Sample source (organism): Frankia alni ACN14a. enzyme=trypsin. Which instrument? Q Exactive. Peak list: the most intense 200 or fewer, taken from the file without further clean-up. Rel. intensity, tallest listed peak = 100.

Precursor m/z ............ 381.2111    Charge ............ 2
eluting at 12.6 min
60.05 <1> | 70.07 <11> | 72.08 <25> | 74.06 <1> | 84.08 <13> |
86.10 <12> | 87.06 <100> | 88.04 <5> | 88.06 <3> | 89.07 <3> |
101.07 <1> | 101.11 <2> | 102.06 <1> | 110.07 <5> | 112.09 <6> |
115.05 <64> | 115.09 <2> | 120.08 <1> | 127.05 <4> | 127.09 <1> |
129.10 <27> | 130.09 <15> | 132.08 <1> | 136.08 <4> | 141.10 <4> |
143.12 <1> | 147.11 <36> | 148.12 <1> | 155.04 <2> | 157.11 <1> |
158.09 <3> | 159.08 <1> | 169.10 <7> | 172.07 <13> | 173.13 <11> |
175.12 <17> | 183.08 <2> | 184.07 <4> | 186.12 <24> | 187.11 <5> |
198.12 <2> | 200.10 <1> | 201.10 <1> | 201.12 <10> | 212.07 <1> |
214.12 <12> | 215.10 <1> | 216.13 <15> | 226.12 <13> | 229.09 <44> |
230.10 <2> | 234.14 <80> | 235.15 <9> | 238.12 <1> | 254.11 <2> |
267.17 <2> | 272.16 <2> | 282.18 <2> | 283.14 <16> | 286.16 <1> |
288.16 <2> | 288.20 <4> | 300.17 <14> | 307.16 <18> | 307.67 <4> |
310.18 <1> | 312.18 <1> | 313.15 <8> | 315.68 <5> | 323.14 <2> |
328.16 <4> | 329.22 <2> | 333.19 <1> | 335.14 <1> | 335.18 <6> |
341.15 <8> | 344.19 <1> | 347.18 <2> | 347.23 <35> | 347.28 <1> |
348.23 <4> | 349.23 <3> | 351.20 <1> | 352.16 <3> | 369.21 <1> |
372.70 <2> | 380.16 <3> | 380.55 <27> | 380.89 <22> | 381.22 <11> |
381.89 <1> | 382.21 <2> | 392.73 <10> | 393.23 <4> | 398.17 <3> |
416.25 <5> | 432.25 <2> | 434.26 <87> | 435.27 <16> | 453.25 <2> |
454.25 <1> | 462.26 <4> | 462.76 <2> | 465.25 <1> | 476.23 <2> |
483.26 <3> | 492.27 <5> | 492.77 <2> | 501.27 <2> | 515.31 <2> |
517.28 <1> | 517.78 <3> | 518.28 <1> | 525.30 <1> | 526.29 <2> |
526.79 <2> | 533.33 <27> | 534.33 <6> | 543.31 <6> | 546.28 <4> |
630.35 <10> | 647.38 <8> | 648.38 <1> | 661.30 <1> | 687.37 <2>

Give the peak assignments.
147.11 -> y(1); 234.14 -> y(2); 347.23 -> y(3); 434.26 -> y(4); 533.33 -> y(5); 267.17 -> y(5)++; 647.38 -> y(6); 115.05 -> b(2); 229.09 -> b(3); 328.16 -> b(4); 129.10 -> y(1)-H2O; 130.09 -> y(1)-NH3; 216.13 -> y(2)-H2O; 329.22 -> y(3)-H2O; 416.25 -> y(4)-H2O; 515.31 -> y(5)-H2O; 630.35 -> y(6)-NH3; 315.68 -> y(6)-NH3++; 687.37 -> y(7)-NH3; 344.19 -> y(7)-NH3++; 212.07 -> b(3)-NH3; 398.17 -> b(5)-NH3; 87.06 -> a(2); 300.17 -> a(4); 372.70 -> precursor-NH3++; 169.10 -> VS-H2O internal; 172.07 -> GN internal; 173.13 -> SL-CO internal; 186.12 -> NV-CO internal; 187.11 -> VS internal; 201.12 -> SL internal; 214.12 -> NV internal; 288.16 -> SLS internal; 60.05 -> Imm-S; 72.08 -> Imm-V; 84.08 -> Imm-K-NH3; 86.10 -> Imm-L/I; 101.11 -> Imm-K; 88.06 -> a(2) iso1; 148.12 -> y(1) iso1; 230.10 -> b(3) iso1; 235.15 -> y(2) iso1; 348.23 -> y(3) iso1; 435.27 -> y(4) iso1; 534.33 -> y(5) iso1; 648.38 -> y(6) iso1

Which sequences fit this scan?
GGNVSLSK [0.99]

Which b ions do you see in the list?
b2, b3 and b4.

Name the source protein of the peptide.
Tellurium resistance protein (FRAAL5064, Q0RFN7), residues 12 to 19; it is shared, with other genes numbering 1.